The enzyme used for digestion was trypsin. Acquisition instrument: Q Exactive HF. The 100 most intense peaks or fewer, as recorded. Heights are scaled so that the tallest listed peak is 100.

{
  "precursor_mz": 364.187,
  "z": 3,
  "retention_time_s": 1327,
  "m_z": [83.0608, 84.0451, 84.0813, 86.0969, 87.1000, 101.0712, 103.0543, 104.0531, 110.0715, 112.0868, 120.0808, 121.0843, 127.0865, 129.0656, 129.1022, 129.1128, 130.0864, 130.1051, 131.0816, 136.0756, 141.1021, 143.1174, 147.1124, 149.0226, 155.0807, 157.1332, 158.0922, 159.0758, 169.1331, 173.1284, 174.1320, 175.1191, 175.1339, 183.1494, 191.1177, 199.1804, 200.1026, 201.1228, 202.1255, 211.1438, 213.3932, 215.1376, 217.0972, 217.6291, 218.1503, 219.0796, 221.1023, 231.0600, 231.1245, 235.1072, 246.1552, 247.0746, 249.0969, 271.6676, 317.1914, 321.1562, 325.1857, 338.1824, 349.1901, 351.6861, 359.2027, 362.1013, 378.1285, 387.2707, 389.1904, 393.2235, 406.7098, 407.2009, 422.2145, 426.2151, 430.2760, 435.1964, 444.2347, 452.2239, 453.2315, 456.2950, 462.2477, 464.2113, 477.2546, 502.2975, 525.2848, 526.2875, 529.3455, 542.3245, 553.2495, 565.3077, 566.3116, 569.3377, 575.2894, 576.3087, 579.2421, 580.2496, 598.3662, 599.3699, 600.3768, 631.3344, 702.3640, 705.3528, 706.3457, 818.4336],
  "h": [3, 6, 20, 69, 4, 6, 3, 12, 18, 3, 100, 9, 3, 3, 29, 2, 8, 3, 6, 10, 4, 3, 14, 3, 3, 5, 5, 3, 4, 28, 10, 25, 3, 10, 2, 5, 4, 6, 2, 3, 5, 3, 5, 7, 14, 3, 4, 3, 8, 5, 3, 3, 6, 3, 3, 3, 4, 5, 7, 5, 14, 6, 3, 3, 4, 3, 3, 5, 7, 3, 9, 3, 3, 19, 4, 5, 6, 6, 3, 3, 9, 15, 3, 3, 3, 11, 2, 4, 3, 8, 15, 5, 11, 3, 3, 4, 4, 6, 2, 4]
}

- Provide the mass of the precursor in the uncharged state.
  Subtract 1.00728 from the m/z and multiply the result by 3: 1089.539 Da.

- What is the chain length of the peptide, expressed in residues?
  8 residues in total.

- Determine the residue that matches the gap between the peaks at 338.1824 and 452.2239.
  Peak-to-peak difference 114.0415; matches asparagine (N), residue mass 114.0429.

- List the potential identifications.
  M[Oxidation]LQHINYR
Reliability: 98%

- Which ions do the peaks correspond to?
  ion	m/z
imm(Q-NH3)	84.0451
imm(L/I)	86.0969
imm(L/I) iso1	87.1000
imm(Q)	101.0712
imm(M)	104.0531
imm(H)	110.0715
imm(R-NH3)	112.0868
imm(R)	129.1128
imm(Y)	136.0756
y1-NH3	158.0922
y1	175.1191
y2-NH3	321.1562
b3-CH4SO	325.1857
y2	338.1824
y5(2+)	351.6861
b3	389.1904
y6-NH3(2+)	407.2009
y3-NH3	435.1964
y3	452.2239
y3 iso1	453.2315
b4-CH4SO	462.2477
y4	565.3077
y4 iso1	566.3116
y5	702.3640
Likely co-fragmented peptide: GAAVIAAR (2+), giving b2 129.0656, b3 200.1026, y2 246.1552, y3 317.1914, y4 430.2760, y5 529.3455, y6 600.3768